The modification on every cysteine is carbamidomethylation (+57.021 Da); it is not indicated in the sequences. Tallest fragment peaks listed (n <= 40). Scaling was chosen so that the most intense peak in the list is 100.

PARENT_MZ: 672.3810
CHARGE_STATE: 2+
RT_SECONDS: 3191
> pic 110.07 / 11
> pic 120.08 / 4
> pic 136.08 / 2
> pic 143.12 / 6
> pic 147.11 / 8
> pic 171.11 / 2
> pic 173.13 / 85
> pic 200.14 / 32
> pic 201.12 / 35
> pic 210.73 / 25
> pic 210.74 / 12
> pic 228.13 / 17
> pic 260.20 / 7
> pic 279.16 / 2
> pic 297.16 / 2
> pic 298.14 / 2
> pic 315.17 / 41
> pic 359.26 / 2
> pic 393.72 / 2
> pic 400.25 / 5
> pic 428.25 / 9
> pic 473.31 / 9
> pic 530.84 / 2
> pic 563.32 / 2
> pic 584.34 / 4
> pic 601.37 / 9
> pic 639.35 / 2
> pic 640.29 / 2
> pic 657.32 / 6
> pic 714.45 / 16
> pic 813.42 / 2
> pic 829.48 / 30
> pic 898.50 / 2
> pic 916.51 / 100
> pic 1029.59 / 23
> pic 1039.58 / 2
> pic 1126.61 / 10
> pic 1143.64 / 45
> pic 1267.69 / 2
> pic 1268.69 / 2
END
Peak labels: y1+ +K 147.11, y2+ +L 260.20, y3+ +V 359.26, y4+ +N 473.31, y5+ +Q 601.37, y6+ +I 714.45, y7+ +D 829.48, y8+ +S 916.51, y9+ +L 1029.59, y10+ +N 1143.64, b2+ +SI 201.12, b3+ +N 315.17, b4+ +L 428.25, y5-NH3+ 584.34, y8-H2O+ 898.50, y10-NH3+ 1126.61, y10-H2O++ 563.32, b3-H2O+ 297.16, b3-NH3+ 298.14, a2+ 173.13, a4+ 400.25, internal IN-CO 200.14, internal IN 228.13
Peptide call: SINLSDIQNVLK
Confidence in the match: near certain, 99%
Precursor error: +1.4 ppm
Bonds covered: 10 of 11
Protein: Zinc finger E-box-binding homeobox 1 (ZEB1, P37275)
Position in protein: 406-417
Neutral mass: 1342.747 Da

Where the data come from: The sample originates from Homo sapiens. Sample conditions: strain: U2OS; material: cells; extract: SUMO-modified peptides enriched; method: Q Exactive HF, fractionated; fraction: fraction 5. How were the ions fragmented? By HCD.